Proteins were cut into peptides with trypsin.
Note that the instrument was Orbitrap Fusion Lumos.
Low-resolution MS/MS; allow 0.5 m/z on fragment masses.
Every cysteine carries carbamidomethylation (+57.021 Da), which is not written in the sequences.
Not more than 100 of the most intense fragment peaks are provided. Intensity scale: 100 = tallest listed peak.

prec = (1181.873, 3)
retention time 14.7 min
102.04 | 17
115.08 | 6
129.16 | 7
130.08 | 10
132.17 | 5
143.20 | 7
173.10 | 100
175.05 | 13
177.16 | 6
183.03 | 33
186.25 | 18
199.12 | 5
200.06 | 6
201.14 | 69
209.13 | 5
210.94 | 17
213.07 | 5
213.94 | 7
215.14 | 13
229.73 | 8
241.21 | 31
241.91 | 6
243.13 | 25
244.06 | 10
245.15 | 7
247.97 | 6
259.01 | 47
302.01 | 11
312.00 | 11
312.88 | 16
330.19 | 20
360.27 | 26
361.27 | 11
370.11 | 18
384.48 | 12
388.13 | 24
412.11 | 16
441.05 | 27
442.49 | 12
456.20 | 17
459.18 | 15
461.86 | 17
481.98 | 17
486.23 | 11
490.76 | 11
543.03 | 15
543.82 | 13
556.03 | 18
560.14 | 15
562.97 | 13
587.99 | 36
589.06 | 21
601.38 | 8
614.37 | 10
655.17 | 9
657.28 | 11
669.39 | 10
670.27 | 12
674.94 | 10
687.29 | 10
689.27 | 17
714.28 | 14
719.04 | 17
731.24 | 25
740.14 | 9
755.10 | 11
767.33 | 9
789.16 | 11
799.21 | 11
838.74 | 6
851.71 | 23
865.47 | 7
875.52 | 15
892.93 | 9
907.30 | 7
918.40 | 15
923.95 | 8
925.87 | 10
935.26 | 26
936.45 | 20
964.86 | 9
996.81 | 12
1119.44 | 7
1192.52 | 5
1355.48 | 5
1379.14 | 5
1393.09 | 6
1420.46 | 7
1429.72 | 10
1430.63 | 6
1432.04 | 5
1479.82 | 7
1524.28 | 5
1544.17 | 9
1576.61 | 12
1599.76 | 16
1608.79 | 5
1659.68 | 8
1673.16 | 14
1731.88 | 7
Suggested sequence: SLEEEVTCSICLDYLRDPVTIDCGHVFCR [0.90]
Modifications: only the fixed ones
Bond coverage: 10 of 28
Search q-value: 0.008
Precursor neutral mass: 3542.597 Da
Peaks accounted for: a2 173.10, y1 175.05, b2-H2O 183.03, b2 201.14, a3 302.01, b3-H2O 312.00, b3 330.19, y6++ 388.13, b4-H2O 441.05, b4 459.18, y3 481.98, a5 560.14, b5 587.99, b6 687.29, y7 935.26, y7 iso1 936.45, y14 1731.88